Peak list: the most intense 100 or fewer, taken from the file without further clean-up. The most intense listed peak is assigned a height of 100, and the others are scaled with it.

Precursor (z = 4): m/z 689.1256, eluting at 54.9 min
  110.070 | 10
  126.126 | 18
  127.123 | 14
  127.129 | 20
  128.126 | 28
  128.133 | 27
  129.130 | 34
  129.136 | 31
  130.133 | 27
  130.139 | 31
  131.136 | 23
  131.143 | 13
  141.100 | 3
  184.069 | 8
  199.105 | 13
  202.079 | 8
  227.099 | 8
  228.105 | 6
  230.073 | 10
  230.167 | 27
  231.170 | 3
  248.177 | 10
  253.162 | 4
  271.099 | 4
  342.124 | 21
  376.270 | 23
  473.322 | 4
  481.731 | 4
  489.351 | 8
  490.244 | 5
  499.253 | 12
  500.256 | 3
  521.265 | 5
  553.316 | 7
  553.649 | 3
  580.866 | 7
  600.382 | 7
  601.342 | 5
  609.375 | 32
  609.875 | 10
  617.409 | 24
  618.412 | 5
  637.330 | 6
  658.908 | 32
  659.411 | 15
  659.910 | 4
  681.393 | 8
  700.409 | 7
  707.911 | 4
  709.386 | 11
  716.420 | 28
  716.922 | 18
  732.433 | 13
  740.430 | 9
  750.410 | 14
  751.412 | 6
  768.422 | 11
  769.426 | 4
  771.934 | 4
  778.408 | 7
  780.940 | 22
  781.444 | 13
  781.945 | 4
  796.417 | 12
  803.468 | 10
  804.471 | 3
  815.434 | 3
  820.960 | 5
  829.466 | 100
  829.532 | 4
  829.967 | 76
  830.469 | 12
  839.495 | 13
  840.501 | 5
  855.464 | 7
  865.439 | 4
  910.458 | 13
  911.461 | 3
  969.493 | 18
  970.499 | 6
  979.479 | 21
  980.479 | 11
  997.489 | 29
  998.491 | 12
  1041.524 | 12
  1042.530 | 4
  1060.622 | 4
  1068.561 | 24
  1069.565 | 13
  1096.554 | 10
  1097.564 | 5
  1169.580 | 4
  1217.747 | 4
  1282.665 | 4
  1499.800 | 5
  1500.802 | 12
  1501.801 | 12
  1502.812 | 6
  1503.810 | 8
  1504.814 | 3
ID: NDIRPLSNSVPEDVGK[+229.1629]ADQLK[+229.1629] (prob. 0.99)
Mods: a TMT 6/10/11-plex tag on K16 and a TMT 6/10/11-plex tag on K21
Theoretical neutral mass: 2752.5125 Da
Precursor error: -14.2 ppm
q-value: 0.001
Protein: Small glutamine-rich tetratricopeptide repeat-containing protein beta (Sgtb, Q8VD33)
Location: 69-89
Protein's organism: Mus musculus
Residues whose order the peaks leave open: N1-D2, I3-R4, P5-L6
Ion assignments: 376.27 is y1, 489.35 is y2, 617.41 is y3, 732.43 is y4, 803.47 is y5, 580.87 is y6(2+), 1217.75 is y7, 609.38 is y7(2+), 658.91 is y8(2+), 716.42 is y9(2+), 780.94 is y10(2+), 829.47 is y11(2+), 553.32 is y11(3+), 230.07 is b2, 499.25 is b4, 709.39 is b6, 796.42 is b7, 910.46 is b8, 997.49 is b9, 1096.55 is b10, 600.38 is y3-17, 707.91 is y9-17(2+), 771.93 is y10-18(2+), 820.96 is y11-17(2+), 778.41 is b7-18, 979.48 is b9-18, 490.24 is b9-18(2+), 202.08 is a2, 681.39 is a6, 768.42 is a7, 969.49 is a9, 1068.56 is a10, 199.11 is internal PE-28, 227.10 is internal PE, 342.12 is internal PED, 601.34 is internal GK[+229.1629]AD, 855.46 is internal PEDVGK[+229.1629], 230.17 is whole tag, 126.13 is reporter ion, 127.12 is reporter ion, 127.13 is reporter ion, 128.13 is reporter ion, 128.13 is reporter ion, 129.13 is reporter ion, 129.14 is reporter ion, 130.13 is reporter ion, 130.14 is reporter ion, 131.14 is reporter ion, 131.14 is reporter ion, 231.17 is whole tag M+1, 500.26 is b4 M+1, 553.65 is y11(3+) M+1, 609.88 is y7(2+) M+1, 618.41 is y3 M+1, 659.41 is y8(2+) M+1, 659.91 is y8(2+) M+2, 716.92 is y9(2+) M+1, 769.43 is a7 M+1, 781.44 is y10(2+) M+1, 781.95 is y10(2+) M+2, 804.47 is y5 M+1, 829.97 is y11(2+) M+1, 830.47 is y11(2+) M+2, 911.46 is b8 M+1, 970.50 is a9 M+1, 980.48 is b9-18 M+1, 998.49 is b9 M+1, 1069.57 is a10 M+1, 1097.56 is b10 M+1

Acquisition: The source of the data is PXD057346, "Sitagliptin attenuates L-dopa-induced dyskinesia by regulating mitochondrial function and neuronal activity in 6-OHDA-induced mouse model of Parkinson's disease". The sample derives from Mus musculus. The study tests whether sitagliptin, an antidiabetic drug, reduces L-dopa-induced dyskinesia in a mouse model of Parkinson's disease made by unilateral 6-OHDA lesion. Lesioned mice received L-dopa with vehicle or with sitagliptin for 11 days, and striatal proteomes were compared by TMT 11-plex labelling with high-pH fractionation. Recorded for this sample: run type: fraction series; material: striatum; mixed conditions: vehicle + L-dopa and sitagliptin + L-dopa; fraction: fraction 11. The proteins had been digested by trypsin. MS instrument: Orbitrap Exploris 240 | fragmentation: HCD.